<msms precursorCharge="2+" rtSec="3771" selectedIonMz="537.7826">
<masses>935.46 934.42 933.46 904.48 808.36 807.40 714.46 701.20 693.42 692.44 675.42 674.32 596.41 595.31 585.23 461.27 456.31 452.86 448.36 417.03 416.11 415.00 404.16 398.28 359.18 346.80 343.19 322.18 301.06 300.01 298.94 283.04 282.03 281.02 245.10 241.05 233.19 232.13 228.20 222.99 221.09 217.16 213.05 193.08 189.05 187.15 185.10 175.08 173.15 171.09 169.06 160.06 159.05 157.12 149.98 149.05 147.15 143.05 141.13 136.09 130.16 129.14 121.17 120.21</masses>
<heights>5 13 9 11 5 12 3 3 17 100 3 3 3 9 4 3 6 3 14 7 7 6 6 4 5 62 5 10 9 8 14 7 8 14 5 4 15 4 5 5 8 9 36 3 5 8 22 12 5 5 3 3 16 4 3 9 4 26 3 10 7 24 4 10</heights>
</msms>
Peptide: GLPDPFTATR - 0.99
Modified residues: none
Monoisotopic mass: 1073.5506 Da
Precursor error: +0.1 ppm
Share of listed intensity explained: 44%
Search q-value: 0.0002
Protein: Anthranilate synthase component II trpG (trpG, I7FCA3)
Protein positions: 124-133
Neutral mass: 1073.551 Da
Interpreted peaks:
y1+	175.08
y4+	448.36
y5+	595.31
y6+	692.44
y6++	346.80
y7+	807.40
y7++	404.16
y8+	904.48
y8++	452.86
b2+	171.09
y1-H2O+	157.12
y6-H2O+	674.32
a2+	143.05
F immonium	120.21
y5+ M+1	596.41
y6+ M+1	693.42
y7+ M+1	808.36

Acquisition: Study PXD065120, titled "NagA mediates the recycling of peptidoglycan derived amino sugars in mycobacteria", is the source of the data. Material from Mycolicibacterium smegmatis was analysed. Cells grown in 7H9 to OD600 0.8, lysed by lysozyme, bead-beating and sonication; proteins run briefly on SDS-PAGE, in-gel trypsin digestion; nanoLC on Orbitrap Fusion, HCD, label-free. Recorded for this sample: material: whole cells; medium: Middlebrook 7H9; time: mid-exponential phase (OD600 0.8); genotype: nagA deletion mutant. Digest: trypsin. The measurements were made on Orbitrap Fusion. Fragment m/z values are accurate only to about 0.5.